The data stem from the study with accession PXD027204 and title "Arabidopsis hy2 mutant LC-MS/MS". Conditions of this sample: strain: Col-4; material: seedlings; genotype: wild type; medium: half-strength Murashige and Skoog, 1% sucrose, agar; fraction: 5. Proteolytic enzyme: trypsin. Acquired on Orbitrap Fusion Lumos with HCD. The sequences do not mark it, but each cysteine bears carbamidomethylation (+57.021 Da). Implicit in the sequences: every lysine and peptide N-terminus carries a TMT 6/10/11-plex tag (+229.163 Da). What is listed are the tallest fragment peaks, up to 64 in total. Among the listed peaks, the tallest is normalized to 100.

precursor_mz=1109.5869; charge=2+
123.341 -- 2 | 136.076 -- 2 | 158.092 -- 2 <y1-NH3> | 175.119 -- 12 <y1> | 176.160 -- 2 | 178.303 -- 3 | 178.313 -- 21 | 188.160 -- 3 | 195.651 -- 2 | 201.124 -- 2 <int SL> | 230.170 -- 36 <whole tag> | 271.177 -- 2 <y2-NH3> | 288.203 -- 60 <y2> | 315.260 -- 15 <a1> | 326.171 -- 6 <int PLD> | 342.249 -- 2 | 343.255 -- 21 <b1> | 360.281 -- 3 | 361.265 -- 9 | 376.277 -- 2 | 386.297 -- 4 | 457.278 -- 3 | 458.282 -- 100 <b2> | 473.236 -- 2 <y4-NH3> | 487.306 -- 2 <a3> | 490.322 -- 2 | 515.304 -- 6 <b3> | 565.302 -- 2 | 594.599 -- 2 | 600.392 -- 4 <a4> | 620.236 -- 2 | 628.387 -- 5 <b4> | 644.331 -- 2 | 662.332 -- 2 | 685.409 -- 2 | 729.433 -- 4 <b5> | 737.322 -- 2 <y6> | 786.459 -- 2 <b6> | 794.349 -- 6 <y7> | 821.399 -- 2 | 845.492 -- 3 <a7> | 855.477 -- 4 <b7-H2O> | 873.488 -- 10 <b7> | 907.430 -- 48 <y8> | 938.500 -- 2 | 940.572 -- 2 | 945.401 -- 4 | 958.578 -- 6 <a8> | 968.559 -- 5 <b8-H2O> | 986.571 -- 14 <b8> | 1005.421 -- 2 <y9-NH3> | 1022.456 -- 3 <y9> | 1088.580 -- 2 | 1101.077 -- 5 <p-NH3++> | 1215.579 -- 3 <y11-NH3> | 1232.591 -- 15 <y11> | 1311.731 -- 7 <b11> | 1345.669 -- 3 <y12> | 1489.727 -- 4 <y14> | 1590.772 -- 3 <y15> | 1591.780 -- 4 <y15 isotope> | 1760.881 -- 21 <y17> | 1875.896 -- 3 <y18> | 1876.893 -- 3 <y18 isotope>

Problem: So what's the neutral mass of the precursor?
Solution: With 1.00728 as the proton mass, (m/z − 1.00728) × 2 = 2217.159 Da.

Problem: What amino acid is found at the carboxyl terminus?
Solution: R (arginine).

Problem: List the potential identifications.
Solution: LN(deam)GLTGSLPLDLGSCSDLR
P(correct): 99%

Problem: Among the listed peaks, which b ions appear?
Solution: b1, b2, b3, b4, b5, b6, b7, b8 and b11.

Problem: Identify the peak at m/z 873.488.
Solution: That peak, m/z 873.488, is b7: the first 7 residues (LNGLTGS), charge 1+.

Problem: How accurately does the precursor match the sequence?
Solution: Theory gives m/z 1109.5830; the error is then +3.5 ppm.

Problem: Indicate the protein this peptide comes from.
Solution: Probable inactive receptor kinase RLK902 (RLK902, Q9LVI6), residues 104 to 122 (shared; other genes: 2).